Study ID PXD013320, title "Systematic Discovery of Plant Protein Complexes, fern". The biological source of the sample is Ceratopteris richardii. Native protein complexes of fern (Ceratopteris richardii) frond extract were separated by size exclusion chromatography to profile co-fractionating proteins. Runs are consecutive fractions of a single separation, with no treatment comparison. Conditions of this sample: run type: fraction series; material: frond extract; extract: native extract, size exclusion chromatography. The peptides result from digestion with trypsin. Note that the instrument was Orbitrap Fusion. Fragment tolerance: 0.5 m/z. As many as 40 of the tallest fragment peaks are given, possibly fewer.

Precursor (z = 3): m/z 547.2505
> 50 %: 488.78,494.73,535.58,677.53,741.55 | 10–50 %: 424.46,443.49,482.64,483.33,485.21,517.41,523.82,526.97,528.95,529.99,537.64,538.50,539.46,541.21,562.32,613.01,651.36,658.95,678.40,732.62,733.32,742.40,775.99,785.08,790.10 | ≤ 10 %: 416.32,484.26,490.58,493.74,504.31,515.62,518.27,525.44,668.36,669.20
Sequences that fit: {"ASQETFESSHDVFR": 0.99}
Modifications: none | Error: +1.4 ppm | Intensity explained: 53% | Precursor neutral mass: 1638.730 Da
Ions assigned: 416.32 -> b4; 424.46 -> y7^2+; 488.78 -> y8^2+; 494.73 -> y12^3+; 517.41 -> b5; 523.82 -> y13^3+; 562.32 -> y9^2+; 613.01 -> y10^2+; 677.53 -> y11^2+; 733.32 -> b13^2+; 741.55 -> y12^2+; 785.08 -> y13^2+